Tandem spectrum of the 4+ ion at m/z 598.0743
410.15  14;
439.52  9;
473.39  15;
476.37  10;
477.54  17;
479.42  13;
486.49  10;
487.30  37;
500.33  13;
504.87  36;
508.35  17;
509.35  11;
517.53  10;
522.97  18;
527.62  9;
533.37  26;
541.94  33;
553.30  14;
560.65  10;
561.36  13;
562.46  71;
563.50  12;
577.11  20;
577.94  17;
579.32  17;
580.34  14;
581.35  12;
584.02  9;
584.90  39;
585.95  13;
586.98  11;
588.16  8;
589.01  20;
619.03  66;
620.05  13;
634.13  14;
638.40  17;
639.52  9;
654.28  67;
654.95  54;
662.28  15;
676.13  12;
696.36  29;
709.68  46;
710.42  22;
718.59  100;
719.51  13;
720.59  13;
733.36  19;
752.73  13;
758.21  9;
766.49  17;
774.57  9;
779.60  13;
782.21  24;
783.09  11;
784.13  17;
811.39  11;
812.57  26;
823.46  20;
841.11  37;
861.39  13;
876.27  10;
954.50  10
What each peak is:
y4 487.30
y10++ 562.46
y11++ 619.03
y12++ 654.28
y13++ 718.59
y14++ 784.13
y15++ 812.57
y16++ 841.11
y17+++ 584.90
b4 410.15
b6 638.40
b8 766.49
b9 823.46
b10 954.50
b11++ 541.94
b13++ 634.13
b6 M+1 639.52
Sequence: KPAIVEAGGMQALGLHLTDPSQR [99%]
Modifications: none; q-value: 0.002; From protein: Catenin beta-1 (CTNNB1, P35222); Location: 354-376; Taxon: Homo sapiens; Observed mass: 2388.268 Da

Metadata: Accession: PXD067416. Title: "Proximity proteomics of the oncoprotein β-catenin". The analysed material came from Homo sapiens. Peptides were produced with trypsin as the protease. Fragmentation was carried out by CID, with LTQ Orbitrap Velos as the instrument. Fragment m/z values are accurate only to about 0.5.